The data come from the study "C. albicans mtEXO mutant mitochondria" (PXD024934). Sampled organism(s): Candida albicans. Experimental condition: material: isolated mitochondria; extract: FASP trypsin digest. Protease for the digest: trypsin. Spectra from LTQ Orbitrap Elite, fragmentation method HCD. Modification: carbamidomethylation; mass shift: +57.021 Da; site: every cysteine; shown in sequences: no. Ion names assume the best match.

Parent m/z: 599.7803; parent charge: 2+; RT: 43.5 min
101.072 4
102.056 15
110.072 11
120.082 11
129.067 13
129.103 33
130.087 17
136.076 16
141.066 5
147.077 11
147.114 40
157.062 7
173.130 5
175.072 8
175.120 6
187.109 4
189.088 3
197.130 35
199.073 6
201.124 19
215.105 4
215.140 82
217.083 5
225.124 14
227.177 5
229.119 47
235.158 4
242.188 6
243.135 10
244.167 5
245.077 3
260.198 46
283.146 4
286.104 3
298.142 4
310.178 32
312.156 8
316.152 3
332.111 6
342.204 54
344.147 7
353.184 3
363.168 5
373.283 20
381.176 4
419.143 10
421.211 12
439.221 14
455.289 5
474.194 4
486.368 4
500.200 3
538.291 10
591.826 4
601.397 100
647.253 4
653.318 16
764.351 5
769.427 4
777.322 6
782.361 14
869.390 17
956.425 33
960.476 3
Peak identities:
* 147.114 = y1
* 310.178 = y2
* 439.221 = y3
* 538.291 = y4
* 653.318 = y5
* 782.361 = y6
* 869.390 = y7
* 956.425 = y8
* 243.135 = b2
* 129.103 = y1-H2O
* 130.087 = y1-NH3
* 421.211 = y3-H2O
* 764.351 = y6-H2O
* 225.124 = b2-H2O
* 312.156 = b3-H2O
* 102.056 = a1
* 215.140 = a2
* 332.111 = SED internal
* 344.147 = EDV internal
* 419.143 = SSED internal
* 136.076 = immonium Y
Peptide call: ELSSEDVEYK
Probability correct: 0.99
Modified residues: none; Elemental formula: C51H79N11O22; Matched intensity: 44%; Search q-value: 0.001; Source protein: Snl1p (SNL1, Q59NB3); Taxon: Candida albicans; Neutral mass: 1197.546 Da; Residues whose order the peaks leave open: E1-L2